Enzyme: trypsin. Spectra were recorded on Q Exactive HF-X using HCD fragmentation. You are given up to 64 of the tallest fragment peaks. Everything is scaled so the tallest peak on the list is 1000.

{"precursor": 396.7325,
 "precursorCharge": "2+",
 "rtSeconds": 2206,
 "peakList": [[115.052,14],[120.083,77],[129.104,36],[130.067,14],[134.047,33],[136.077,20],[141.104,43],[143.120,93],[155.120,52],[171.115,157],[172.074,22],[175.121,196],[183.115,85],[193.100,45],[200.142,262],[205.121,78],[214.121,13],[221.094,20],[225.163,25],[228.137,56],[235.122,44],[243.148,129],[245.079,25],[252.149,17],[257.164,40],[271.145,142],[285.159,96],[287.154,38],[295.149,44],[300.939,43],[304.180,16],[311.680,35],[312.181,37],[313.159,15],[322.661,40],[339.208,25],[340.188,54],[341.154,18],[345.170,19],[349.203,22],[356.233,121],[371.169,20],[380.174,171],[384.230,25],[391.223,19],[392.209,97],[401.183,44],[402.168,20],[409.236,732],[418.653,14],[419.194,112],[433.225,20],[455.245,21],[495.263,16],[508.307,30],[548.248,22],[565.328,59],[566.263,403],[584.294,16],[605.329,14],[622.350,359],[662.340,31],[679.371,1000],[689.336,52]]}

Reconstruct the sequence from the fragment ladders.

The precursor has m/z 396.7325 and charge 2+, which gives a neutral mass of 791.450 Da.

Reading the y ions from the C-terminus, with water plus a proton (19.018) as the start:
y1 175.121: +156.103 = R
y2 312.181: +137.060 = H
y3 409.236: +97.055 = P
y4 508.307: +99.071 = V
y5 565.328: +57.021 = G
y6 622.350: +57.022 = G
y7 679.371: +57.021 = G
MH+ exceeds the last y ion by 113.09, corresponding to L/I

From the N-terminus, the b series, with one proton (1.007) as its origin:
b2 171.115: +170.108 = maybe A + V, or G + L/I; order not shown
b3 228.137: +57.022 = G
b4 285.159: +57.022 = G
b5 384.230: +99.071 = V
From the final b ion to the full peptide (MH+, water subtracted): 390.22 = a gap (residues unknown)

The matching sequence is LGGGVPHR, which has a calculated mass of 791.440 Da. Caveat: nothing in these steps tells L from I.

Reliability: 99%
Annotated peaks: 175.121: y1, 312.181: y2, 409.236: y3, 508.307: y4, 565.328: y5, 622.350: y6, 311.680: y6^2, 679.371: y7, 340.188: y7^2, 171.115: b2, 228.137: b3, 285.159: b4, 384.230: b5, 391.223: y3-H2O, 392.209: y3-NH3, 605.329: y6-NH3, 662.340: y7-NH3, 143.120: a2, 200.142: a3, 257.164: a4, 356.233: a5, 115.052: internal GG, 172.074: internal GGG, 214.121: internal GGV, 235.122: internal PH, 271.145: internal GGGV